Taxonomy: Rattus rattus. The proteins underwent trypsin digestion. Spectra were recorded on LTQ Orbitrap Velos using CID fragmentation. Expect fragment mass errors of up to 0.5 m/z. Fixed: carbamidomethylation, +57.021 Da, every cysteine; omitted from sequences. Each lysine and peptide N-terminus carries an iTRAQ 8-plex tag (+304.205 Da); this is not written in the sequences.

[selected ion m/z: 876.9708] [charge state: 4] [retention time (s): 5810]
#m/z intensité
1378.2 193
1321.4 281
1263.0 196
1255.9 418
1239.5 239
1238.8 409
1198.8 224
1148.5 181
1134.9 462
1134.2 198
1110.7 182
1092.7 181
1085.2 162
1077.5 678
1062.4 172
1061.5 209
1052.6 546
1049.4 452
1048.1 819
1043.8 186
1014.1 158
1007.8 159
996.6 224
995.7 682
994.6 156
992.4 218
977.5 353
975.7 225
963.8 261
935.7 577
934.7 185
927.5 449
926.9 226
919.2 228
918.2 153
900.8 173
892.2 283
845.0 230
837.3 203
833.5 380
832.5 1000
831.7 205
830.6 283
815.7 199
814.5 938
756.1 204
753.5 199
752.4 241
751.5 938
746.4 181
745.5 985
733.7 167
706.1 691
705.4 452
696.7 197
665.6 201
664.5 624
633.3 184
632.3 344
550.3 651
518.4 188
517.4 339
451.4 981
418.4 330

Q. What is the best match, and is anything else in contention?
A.
  LVDISYGGENGFNQAIELSTEVLSNVK, 99%

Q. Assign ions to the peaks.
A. b1 at 418.4; y1 at 451.4; b2 at 517.4; y2 at 550.3; b3 at 632.3; b3 isotope at 633.3; y3 at 664.5; y3 isotope at 665.6; b4 at 745.5; b4 isotope at 746.4; y4 at 751.5; y4 isotope at 752.4; b5-H2O at 814.5; b5 at 832.5; b5 isotope at 833.5; y14 2+ at 918.2; b15 2+ at 935.7; y6 at 963.8; b16 2+ at 992.4; b6 at 995.7; b6 isotope at 996.6; b7 at 1052.6; y17 2+ at 1077.5; y7 at 1092.7; y18 2+ at 1134.2; y19 2+ at 1198.8; b9 at 1238.8; y21 2+ at 1255.9; b22 2+ at 1321.4; b23 2+ at 1378.2

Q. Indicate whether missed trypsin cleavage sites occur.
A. Zero.